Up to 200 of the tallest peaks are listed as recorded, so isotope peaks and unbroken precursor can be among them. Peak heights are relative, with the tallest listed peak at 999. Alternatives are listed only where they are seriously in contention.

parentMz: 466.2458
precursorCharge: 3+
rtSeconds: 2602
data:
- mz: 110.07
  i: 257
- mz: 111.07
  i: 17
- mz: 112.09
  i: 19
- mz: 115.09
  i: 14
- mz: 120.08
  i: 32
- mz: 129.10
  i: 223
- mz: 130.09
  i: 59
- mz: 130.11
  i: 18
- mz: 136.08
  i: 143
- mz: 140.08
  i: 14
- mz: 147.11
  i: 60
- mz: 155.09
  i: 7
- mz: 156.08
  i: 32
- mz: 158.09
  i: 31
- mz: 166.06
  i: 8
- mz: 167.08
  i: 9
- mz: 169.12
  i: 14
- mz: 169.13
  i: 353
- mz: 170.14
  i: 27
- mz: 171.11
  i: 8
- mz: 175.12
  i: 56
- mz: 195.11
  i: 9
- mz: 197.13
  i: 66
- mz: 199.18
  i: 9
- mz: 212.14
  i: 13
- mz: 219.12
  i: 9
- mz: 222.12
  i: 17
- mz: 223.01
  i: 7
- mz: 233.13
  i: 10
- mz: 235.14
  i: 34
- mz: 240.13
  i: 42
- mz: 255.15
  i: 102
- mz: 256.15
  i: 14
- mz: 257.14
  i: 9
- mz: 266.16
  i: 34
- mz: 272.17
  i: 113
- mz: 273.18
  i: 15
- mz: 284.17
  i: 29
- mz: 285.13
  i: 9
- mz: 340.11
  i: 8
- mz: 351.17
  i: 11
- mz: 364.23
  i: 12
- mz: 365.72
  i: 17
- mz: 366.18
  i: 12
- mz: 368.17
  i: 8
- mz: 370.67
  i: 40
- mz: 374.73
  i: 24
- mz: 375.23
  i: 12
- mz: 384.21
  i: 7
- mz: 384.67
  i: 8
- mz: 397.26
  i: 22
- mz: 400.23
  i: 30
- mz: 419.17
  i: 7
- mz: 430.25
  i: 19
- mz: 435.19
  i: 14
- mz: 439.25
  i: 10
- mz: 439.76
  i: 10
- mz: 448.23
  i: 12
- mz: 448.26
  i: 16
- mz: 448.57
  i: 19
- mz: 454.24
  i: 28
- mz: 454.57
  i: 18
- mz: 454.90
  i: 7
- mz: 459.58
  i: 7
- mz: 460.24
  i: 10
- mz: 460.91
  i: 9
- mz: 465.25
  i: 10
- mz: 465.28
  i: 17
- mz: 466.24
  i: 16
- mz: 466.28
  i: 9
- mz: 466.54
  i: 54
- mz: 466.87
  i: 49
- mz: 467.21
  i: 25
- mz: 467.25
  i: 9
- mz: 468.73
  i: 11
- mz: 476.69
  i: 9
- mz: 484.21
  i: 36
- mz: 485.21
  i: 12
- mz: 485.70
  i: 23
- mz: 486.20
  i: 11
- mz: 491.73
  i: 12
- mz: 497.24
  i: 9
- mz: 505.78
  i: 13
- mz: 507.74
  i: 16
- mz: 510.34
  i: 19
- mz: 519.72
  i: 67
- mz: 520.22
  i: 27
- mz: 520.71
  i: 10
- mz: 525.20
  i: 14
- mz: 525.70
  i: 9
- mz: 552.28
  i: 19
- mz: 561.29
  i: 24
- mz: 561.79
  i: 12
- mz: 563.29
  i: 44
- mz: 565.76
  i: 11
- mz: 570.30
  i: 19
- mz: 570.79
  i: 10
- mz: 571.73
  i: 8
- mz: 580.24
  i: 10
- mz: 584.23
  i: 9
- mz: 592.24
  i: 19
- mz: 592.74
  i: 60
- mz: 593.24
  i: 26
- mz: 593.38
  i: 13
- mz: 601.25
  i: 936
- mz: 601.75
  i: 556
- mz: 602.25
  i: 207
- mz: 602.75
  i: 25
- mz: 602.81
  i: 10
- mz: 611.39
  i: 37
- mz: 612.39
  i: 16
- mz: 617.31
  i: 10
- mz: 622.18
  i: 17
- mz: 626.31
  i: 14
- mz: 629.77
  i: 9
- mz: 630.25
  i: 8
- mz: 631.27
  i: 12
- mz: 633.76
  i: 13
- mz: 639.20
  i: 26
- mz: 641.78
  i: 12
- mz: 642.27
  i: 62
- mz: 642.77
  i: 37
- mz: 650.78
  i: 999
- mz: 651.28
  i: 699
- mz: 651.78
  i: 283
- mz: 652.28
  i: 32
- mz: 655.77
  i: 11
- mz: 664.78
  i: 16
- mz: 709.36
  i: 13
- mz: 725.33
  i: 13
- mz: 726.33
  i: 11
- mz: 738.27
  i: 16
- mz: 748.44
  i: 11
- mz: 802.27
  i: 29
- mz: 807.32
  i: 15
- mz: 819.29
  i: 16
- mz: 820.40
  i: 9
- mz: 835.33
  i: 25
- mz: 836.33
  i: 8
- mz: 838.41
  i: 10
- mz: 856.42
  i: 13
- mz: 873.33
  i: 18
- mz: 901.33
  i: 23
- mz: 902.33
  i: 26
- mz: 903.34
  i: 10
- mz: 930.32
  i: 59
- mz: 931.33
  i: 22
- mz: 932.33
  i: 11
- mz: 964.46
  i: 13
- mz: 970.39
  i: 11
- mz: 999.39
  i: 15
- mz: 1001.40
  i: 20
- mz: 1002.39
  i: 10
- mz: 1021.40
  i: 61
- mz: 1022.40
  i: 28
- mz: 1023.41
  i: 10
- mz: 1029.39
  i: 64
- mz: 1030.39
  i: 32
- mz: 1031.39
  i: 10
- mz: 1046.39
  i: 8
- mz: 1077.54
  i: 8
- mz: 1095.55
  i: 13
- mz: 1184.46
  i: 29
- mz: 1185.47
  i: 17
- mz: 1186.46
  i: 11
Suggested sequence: EKEDFHTLIHK
Assignment confidence: confident, 99%
PTMs: none; Chemical formula: C63H97N17O19; Monoisotopic mass: 1395.7147 Da; Error: +0.6 ppm; Bonds covered: 9 of 10; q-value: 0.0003; Residues the ladder does not order: E1-K2
Explained peaks:
m/z 147.11: y1
m/z 284.17: y2
m/z 397.26: y3
m/z 510.34: y4
m/z 611.39: y5
m/z 748.44: y6
m/z 374.73: y6²⁺
m/z 448.26: y7²⁺
m/z 505.78: y8²⁺
m/z 570.30: y9²⁺
m/z 129.10: y1-H2O
m/z 130.09: y1-NH3
m/z 266.16: y2-H2O
m/z 593.38: y5-H2O
m/z 365.72: y6-H2O²⁺
m/z 439.25: y7-H2O²⁺
m/z 561.29: y9-H2O²⁺
m/z 240.13: b2-H2O
m/z 484.21: b4-H2O
m/z 631.27: b5-H2O
m/z 384.67: b6-H2O²⁺
m/z 435.19: b7-H2O²⁺
m/z 491.73: b8-H2O²⁺
m/z 1095.55: b9-H2O
m/z 460.24: parent-H2O³⁺
m/z 110.07: immonium H
m/z 120.08: immonium F
m/z 111.07: immonium H 13C
m/z 130.11: y1-H2O 13C
m/z 375.23: y6²⁺ 13C
m/z 439.76: y7-H2O²⁺ 13C
m/z 485.21: b4-H2O 13C
m/z 561.79: y9-H2O²⁺ 13C
m/z 612.39: y5 13C

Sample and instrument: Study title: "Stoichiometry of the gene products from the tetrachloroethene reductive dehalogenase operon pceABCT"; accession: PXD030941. Organism: Dehalobacter restrictus. Proteins were subjected to digestion with trypsin. Peptides were fragmented with HCD and the spectra were recorded on Orbitrap Exploris 480.